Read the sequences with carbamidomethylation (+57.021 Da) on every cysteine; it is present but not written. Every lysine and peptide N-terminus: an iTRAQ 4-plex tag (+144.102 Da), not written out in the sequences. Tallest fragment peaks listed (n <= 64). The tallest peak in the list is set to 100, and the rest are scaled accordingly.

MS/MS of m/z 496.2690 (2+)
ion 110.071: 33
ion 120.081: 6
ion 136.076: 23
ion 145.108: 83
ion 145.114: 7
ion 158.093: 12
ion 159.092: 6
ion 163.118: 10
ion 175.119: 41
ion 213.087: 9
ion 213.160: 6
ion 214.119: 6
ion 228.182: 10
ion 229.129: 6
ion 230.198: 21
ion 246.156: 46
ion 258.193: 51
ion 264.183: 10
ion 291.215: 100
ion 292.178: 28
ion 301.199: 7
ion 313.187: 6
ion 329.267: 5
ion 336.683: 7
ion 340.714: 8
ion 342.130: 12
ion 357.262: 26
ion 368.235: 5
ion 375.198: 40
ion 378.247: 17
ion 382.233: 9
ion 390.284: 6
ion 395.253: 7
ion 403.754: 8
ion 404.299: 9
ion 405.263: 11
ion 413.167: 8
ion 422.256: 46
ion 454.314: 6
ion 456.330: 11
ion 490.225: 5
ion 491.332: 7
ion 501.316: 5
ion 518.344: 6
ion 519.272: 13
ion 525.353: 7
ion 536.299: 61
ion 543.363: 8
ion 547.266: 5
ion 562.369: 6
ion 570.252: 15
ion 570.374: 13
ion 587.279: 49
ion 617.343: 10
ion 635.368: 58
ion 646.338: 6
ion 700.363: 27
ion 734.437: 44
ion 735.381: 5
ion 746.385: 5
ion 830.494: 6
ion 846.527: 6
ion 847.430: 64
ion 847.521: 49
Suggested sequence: FLPDEAR
Estimated confidence: 99%
Alternatives: none in contention
Modifications: only the fixed ones
Formula: C42[13C]3H70N11[15N]O13
Calculated mass: 990.5256 Da
Precursor mass error: -2.2 ppm
Share of listed intensity explained: 33%
Cleavages seen: 6 of 6
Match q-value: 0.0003
Fragment annotation: 120.081 is imm F, 145.108 is intact tag, 158.093 is y1-NH3, 175.119 is y1, 229.129 is y2-NH3, 246.156 is y2, 264.183 is a1, 292.178 is b1, 342.130 is int(PDE), 375.198 is y3, 405.263 is b2, 413.167 is int(PDEA), 490.225 is y4, 570.252 is y5-NH3, 587.279 is y5, 617.343 is b4, 700.363 is y6, 746.385 is b5

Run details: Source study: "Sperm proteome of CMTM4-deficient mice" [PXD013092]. This sample is of Mus musculus origin. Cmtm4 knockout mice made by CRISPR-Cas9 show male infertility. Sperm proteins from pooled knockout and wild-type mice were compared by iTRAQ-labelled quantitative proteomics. enzyme=trypsin. MS used: Q Exactive.